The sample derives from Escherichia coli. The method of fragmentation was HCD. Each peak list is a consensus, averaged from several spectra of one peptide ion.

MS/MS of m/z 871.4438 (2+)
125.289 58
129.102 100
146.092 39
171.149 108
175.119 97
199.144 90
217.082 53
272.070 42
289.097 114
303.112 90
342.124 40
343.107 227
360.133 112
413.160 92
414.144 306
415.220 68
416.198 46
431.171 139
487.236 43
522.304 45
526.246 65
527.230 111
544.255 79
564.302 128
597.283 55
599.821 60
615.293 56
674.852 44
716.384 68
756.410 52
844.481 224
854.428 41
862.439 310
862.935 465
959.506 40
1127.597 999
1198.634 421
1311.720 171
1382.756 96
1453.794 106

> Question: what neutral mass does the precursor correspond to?
1740.873 Da, obtained as 2 × (m/z − 1.00728).

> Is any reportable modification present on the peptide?
Yes. Modification(s): carbamidomethylation on C2.

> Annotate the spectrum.
175.12 is y1, 272.07 is b2-17, 289.10 is b2, 303.11 is int C[+57.0215]AA, 342.12 is b3-18, 343.11 is b3-17, 360.13 is b3, 413.16 is b4-18, 414.14 is b4-17, 416.20 is int C[+57.0215]AAL, 431.17 is b4, 522.30 is y4, 526.25 is b5-18, 527.23 is b5-17, 544.26 is b5, 564.30 is y10^2, 597.28 is b6-18, 599.82 is y11^2, 615.29 is b6, 716.38 is y6, 844.48 is y7, 862.44 is precursor-18^2, 862.94 is precursor-17^2, 959.51 is y8, 1127.60 is y10, 1198.63 is y11, 1311.72 is y12, 1382.76 is y13, 1453.79 is y14

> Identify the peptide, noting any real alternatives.
1) QC[+57.0215]AALAPADKGHYLAR: 99%

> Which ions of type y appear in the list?
y1, y4, y6, y7, y8, y10, y11, y12, y13 and y14.

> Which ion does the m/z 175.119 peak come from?
Ion y1 is the peak at m/z 175.119: the last residue (R), charge 1+.